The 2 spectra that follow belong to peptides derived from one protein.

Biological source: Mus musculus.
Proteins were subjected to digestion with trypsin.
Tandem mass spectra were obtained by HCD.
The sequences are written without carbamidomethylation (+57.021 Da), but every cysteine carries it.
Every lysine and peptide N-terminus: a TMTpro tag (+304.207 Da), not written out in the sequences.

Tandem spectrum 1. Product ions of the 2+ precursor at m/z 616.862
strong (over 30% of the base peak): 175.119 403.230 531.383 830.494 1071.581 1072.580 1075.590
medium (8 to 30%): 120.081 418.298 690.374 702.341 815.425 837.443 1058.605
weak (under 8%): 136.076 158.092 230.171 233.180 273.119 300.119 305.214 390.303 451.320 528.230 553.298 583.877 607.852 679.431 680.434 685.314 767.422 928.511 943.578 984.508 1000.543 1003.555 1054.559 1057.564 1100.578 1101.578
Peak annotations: y1 +R = 175.119; y3 +ID = 403.230; y6 +PSD = 702.341; y7 +L = 815.425; b1 +L = 418.298; b2 +L = 531.383; b5 +PSD = 830.494; b6 +I = 943.578; b7 +D = 1058.605; y1-NH3 = 158.092; y2-NH3 = 273.119; y6-NH3 = 685.314; a1 = 390.303; parent-H2O²⁺ = 607.852; internal PSD = 300.119; internal PSDID = 528.230; cleaved tag = 305.214
Candidates, best first:
1) LLPSDIDR [0.98]

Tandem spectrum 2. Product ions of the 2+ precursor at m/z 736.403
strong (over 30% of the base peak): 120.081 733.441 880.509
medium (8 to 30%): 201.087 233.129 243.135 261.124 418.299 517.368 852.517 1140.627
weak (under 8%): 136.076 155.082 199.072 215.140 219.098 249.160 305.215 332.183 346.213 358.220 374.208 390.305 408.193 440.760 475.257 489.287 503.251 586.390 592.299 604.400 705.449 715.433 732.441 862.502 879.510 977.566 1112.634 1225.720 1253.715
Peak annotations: y2 +EA = 219.098; y3 +I = 332.183; y5 +PY = 592.299; b1 +L = 418.299; b2 +V = 517.368; b3 +S = 604.400; b4 +E = 733.441; b5 +F = 880.509; b6 +P = 977.566; b7 +Y = 1140.627; b8 +I = 1253.715; y2-H2O = 201.087; b3-H2O = 586.390; b4-H2O = 715.433; b5-H2O = 862.502; a1 = 390.305; a4 = 705.449; a5 = 852.517; a7 = 1112.634; a8 = 1225.720; internal IE-CO = 215.140; internal PY-CO = 233.129; internal IE = 243.135; internal PY = 261.124; internal PYI = 374.208; internal FPY = 408.193; internal PYIE = 503.251; imm(F) = 120.081; imm(Y) = 136.076; cleaved tag = 305.215
Candidates, best first:
1) LVSEFPYIEA [0.99]

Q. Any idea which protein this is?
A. Glycerol-3-phosphate dehydrogenase, mitochondrial (Gpd2, Q64521).

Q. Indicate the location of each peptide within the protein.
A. LVSEFPYIEA (526-535), LLPSDIDR (620-627).

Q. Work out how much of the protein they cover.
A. Covered: 18 of 727 residues = 2%.